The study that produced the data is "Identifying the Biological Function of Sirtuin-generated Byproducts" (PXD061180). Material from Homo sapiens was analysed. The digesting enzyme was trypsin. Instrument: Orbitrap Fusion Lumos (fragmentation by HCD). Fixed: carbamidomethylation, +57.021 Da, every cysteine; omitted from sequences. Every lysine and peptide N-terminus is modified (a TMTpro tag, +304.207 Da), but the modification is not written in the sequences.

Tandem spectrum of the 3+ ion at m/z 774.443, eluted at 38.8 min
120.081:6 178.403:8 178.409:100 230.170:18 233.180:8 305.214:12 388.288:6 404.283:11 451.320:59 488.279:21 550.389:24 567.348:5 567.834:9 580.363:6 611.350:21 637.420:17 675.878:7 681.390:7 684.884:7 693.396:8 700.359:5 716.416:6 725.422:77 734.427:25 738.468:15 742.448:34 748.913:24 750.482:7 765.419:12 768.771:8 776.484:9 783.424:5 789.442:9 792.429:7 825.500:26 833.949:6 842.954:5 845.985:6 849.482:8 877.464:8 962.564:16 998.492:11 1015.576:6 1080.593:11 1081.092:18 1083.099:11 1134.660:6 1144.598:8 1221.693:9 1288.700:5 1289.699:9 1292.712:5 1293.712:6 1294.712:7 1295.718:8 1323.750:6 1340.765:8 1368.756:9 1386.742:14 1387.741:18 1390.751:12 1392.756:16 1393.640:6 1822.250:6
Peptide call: SRPFTVAASFQSTSVK [99%]
Modified residues: only the fixed ones; Calculated mass: 2320.3036 Da; Backbone bonds with an ion: 8 of 15; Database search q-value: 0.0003; Protein match: LIM domain and actin-binding protein 1 (LIMA1, Q9UHB6); Species: Homo sapiens; Neutral mass: 2320.307 Da
Matched peaks: 451.320 = y1; 550.389 = y2; 637.420 = y3; 738.468 = y4; 825.500 = y5; 1134.660 = b8; 567.834 = b8(2+); 1221.693 = b9; 611.350 = b9(2+); 1368.756 = b10; 684.884 = b10(2+); 748.913 = b11(2+); 792.429 = b12(2+); 842.954 = b13(2+); 488.279 = b6-NH3(2+); 675.878 = b10-H2O(2+); 783.424 = b12-H2O(2+); 833.949 = b13-H2O(2+); 877.464 = b14-H2O(2+); 1340.765 = a10; 768.771 = precursor-NH3(3+); 120.081 = F immonium; 305.214 = tag ion